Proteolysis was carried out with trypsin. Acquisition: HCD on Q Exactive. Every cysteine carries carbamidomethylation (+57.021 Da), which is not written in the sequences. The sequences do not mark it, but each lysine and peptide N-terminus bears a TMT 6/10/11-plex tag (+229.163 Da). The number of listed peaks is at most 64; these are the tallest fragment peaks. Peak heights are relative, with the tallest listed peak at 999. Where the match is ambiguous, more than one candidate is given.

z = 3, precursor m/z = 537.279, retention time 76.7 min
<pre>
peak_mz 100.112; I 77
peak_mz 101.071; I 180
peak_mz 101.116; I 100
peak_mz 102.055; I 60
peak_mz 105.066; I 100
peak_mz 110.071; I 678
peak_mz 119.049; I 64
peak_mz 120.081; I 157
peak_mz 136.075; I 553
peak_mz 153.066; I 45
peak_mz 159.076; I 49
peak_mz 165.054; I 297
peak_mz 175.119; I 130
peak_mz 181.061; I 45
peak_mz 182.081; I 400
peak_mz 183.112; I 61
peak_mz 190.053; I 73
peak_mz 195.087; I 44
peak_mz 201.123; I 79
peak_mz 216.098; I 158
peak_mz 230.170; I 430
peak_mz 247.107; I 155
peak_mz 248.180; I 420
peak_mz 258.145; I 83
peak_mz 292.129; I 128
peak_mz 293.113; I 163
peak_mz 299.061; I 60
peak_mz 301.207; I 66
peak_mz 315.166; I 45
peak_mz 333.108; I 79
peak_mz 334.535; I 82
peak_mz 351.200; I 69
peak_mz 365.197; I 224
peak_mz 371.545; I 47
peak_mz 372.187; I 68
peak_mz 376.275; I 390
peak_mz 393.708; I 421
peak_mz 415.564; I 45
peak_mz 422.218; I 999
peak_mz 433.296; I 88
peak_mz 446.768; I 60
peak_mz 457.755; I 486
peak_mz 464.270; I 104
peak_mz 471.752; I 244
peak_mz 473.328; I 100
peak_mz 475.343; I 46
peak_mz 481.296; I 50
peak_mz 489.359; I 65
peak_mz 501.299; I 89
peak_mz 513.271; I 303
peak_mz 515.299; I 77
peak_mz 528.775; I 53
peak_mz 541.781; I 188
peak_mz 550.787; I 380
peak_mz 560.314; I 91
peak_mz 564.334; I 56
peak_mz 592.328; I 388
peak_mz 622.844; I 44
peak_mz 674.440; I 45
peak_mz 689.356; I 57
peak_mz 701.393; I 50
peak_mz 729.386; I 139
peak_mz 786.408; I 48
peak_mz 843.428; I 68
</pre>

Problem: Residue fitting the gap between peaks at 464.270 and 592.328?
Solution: Between the peaks lies a gap of 128.058, matching glutamine (Q), for which the residue mass is 128.059.

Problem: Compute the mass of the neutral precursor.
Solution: Neutral mass = 3 × (m/z − 1.00728) = 1608.815 Da.

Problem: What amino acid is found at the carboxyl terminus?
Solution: Tyrosine [Y].

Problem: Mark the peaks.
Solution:
422.218 b6(2+)
110.071 imm(H)
136.075 imm(Y)
230.170 cleaved tag
393.708 b5(2+)
182.081 y1
592.328 b3
550.787 b9(2+)
513.271 b8-H2O(2+)
471.752 b7(2+)
365.197 b4(2+)
541.781 b9-H2O(2+)
101.071 imm(Q)
293.113 y2-NH3
216.098 internal-SQ
729.386 b4
292.129 y2-H2O
464.270 b2
258.145 internal-GVT
201.123 internal-VT
843.428 b6
301.207 b1
183.112 internal-VT-H2O
564.334 a3
701.393 a4
159.076 internal-TG
786.408 b5
315.166 internal-GGVT
195.087 internal-HG

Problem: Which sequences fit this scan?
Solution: AYQHGGVTGLSQY [0.90]

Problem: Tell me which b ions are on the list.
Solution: b1, b2, b3, b4, b5, b6, b7 and b9.

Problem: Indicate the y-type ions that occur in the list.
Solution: y1.

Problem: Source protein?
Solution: Regulator of nonsense transcripts 1 (Upf1, Q9EPU0), residues 1112 to 1124.

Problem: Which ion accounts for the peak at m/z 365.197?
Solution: For m/z 365.197, the assignment is b4(2+): the first 4 residues (AYQH), charge 2+.